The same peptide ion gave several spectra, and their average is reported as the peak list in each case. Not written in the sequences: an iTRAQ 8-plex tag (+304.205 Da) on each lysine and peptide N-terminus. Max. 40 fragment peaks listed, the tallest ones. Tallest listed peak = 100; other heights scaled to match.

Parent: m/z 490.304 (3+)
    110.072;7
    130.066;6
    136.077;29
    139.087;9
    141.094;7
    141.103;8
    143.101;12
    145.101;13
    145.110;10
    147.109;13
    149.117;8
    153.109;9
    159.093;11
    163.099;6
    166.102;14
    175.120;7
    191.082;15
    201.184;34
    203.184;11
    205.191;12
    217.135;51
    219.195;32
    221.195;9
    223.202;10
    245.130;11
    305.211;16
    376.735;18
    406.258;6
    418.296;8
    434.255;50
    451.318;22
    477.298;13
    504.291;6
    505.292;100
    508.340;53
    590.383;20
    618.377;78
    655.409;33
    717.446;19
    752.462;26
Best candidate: EALVPFGK
Probability correct: 0.99
Elemental formula: C55[13C]14H113N15[15N]2O17; Monoisotopic mass: 1467.8911 Da; Intensity explained: 63%; Bonds covered: 7 of 7; From protein: Orotidine 5'-phosphate decarboxylase (pyrF, P08244); Position in protein: 112-119
Fragment matches: 505.292 b2, 618.377 b3, 508.340 y2, 217.135 int(PF-CO), 434.255 b1, 655.409 y3, 752.462 y4, 451.318 y1, 590.383 a3, 717.446 b4, 376.735 y4++, 305.211 whole tag, 477.298 a2, 245.130 int(PF), 406.258 a1

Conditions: Taxonomy: Escherichia coli. The technique used to fragment the peptides was HCD.